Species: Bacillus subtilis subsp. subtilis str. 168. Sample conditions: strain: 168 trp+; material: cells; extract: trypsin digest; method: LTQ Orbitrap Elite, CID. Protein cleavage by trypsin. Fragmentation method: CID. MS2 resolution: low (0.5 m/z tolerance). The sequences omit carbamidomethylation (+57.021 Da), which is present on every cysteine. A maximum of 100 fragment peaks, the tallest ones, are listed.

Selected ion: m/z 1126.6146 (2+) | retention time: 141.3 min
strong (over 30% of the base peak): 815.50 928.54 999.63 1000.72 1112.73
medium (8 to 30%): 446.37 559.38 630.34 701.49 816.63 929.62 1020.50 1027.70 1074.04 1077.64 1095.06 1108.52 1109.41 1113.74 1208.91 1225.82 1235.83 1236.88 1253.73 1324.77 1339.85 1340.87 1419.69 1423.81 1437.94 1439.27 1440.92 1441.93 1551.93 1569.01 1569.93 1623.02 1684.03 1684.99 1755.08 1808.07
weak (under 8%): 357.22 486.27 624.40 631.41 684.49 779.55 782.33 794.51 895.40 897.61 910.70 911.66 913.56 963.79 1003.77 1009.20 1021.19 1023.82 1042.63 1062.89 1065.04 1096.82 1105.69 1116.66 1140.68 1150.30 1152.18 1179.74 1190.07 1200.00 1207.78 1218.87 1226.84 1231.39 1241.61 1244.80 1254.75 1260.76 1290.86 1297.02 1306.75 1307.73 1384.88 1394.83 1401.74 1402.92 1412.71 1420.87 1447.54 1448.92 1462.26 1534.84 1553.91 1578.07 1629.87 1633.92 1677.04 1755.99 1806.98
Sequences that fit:
#1 VIN[+0.9840]GIADQTNLLALNAAIEAAR: probable, 85%
#2 something else: unlikely, 15%
Modified residues: deamidation on N3
Chemical formula: C97H166N28O33
Error: -1.1 ppm
Order not shown by the fragments: V1-I2, N3-I5, E19-R22
Assigned peaks: 357.22 a4, 446.37 y4, 559.38 y5, 630.34 y6, 631.41 y6+i, 701.49 y7, 794.51 b8-18, 815.50 y8, 816.63 y8+i, 911.66 y9-17, 913.56 b9, 928.54 y9, 929.62 y9+i, 999.63 y10, 1000.72 y10+i, 1020.50 y20^2, 1027.70 b10, 1112.73 y11, 1113.74 y11+i, 1140.68 b11, 1207.78 y12-18, 1225.82 y12, 1226.84 y12+i, 1235.83 b12-18, 1236.88 b12-18+i, 1253.73 b12, 1254.75 b12+i, 1306.75 b13-18, 1324.77 b13, 1339.85 y13, 1340.87 y13+i, 1423.81 y14-17, 1437.94 b14, 1440.92 y14, 1441.93 y14+i, 1534.84 b15-17, 1551.93 b15, 1569.01 y15, 1569.93 y15+i, 1623.02 b16, 1677.04 b17-17, 1684.03 y16, 1684.99 y16+i, 1755.08 y17, 1755.99 y17+i, 1806.98 b18